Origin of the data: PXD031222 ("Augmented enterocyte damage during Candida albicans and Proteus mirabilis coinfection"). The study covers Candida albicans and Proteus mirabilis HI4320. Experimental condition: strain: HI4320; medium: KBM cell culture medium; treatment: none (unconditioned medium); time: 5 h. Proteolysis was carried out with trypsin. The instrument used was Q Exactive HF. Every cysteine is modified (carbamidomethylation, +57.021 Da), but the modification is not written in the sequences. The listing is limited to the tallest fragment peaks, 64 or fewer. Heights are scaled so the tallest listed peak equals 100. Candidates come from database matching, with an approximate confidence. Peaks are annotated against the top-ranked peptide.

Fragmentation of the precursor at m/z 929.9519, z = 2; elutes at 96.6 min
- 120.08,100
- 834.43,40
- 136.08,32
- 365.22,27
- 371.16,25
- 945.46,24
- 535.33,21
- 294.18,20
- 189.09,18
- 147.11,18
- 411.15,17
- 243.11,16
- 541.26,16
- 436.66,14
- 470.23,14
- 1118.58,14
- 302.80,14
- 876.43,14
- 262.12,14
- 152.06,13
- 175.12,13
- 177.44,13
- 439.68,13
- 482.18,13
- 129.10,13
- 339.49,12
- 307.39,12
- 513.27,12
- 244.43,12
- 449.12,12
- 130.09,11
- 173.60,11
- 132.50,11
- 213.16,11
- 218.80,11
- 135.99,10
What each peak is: F immonium (120.08); y1-H2O (129.10); y1-NH3 (130.09); Y immonium (136.08); y1 (147.11); b2 (189.09); int NQ (243.11); int FN (262.12); y2 (294.18); y3 (365.22); int PSDA (371.16); y5 (535.33); int PSDAVA (541.26); y8 (834.43); y9-NH3 (945.46); y11 (1118.58)
Peptide: STFNQYGVQPSDAVAFK (fairly high, 90%)
Calculated monoisotopic mass: 1857.8897 Da | Share of listed intensity explained: 62% | Source protein: Phage repressor protein (PMI1727, B4EZ24) | Position in protein: 143-159 | Taxon: Proteus mirabilis